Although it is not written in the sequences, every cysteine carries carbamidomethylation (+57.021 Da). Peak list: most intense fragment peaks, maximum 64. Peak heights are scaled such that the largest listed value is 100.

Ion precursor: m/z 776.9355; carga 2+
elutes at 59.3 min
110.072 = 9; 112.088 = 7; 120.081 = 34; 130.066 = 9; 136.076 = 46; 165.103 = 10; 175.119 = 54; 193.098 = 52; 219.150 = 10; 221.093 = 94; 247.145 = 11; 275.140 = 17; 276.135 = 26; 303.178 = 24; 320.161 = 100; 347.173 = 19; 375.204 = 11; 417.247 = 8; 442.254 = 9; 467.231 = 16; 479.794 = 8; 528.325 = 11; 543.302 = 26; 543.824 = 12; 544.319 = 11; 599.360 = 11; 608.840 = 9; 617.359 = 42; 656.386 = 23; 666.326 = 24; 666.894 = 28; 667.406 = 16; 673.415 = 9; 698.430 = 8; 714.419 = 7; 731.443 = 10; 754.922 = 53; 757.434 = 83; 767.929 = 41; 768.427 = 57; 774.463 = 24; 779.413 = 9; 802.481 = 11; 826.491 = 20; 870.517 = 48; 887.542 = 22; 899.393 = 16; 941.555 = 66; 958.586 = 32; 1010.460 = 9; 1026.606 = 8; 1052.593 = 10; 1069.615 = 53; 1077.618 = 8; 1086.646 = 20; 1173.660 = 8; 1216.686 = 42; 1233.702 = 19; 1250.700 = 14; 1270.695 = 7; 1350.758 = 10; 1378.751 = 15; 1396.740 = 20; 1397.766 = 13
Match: GYVFQAITLTRQR (99%)
Mods: none
Mass error: +2.8 ppm
Backbone bonds with an ion: 9 of 12
Source protein: Uroporphyrinogen decarboxylase (UROD, P06132)
Location: 132-144
Residues the ladder does not order: G1-Y2, L9-R11
Ions assigned:
110.072 = 9 "?"; 112.088 = 7 "immonium R-NH3"; 120.081 = 34 "immonium F"; 130.066 = 9 "?"; 136.076 = 46 "immonium Y"; 165.103 = 10 "?"; 175.119 = 54 "y(1)"; 193.098 = 52 "a(2)"; 219.150 = 10 "internal VF-CO"; 221.093 = 94 "b(2)"; 247.145 = 11 "internal VF"; 275.140 = 17 "?"; 276.135 = 26 "internal FQ"; 303.178 = 24 "y(2)"; 320.161 = 100 "b(3)"; 347.173 = 19 "internal FQA"; 375.204 = 11 "internal VFQ"; 417.247 = 8 "?"; 442.254 = 9 "y(3)-NH3"; 467.231 = 16 "b(4)"; 479.794 = 8 "y(8)++"; 528.325 = 11 "?"; 543.302 = 26 "y(4)-NH3"; 543.824 = 12 "y(9)++"; 544.319 = 11 "?"; 599.360 = 11 "?"; 608.840 = 9 "y(10)-NH3++"; 617.359 = 42 "y(10)++"; 656.386 = 23 "y(5)-NH3"; 666.326 = 24 "b(6)"; 666.894 = 28 "y(11)++"; 667.406 = 16 "?"; 673.415 = 9 "y(5)"; 698.430 = 8 "?"; 714.419 = 7 "?"; 731.443 = 10 "?"; 754.922 = 53 "?"; 757.434 = 83 "y(6)-NH3"; 767.929 = 41 "parent-H2O++"; 768.427 = 57 "parent-NH3++"; 774.463 = 24 "y(6)"; 779.413 = 9 "b(7)"; 802.481 = 11 "?"; 826.491 = 20 "?"; 870.517 = 48 "y(7)-NH3"; 887.542 = 22 "y(7)"; 899.393 = 16 "?"; 941.555 = 66 "y(8)-NH3"; 958.586 = 32 "y(8)"; 1010.460 = 9 "?"; 1026.606 = 8 "?"; 1052.593 = 10 "?"; 1069.615 = 53 "y(9)-NH3"; 1077.618 = 8 "?"; 1086.646 = 20 "y(9)"; 1173.660 = 8 "?"; 1216.686 = 42 "y(10)-NH3"; 1233.702 = 19 "y(10)"; 1250.700 = 14 "b(11)"; 1270.695 = 7 "?"; 1350.758 = 10 "a(12)"; 1378.751 = 15 "b(12)"; 1396.740 = 20 "?"; 1397.766 = 13 "?"

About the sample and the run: organism=Homo sapiens. Tandem mass spectra were obtained by HCD.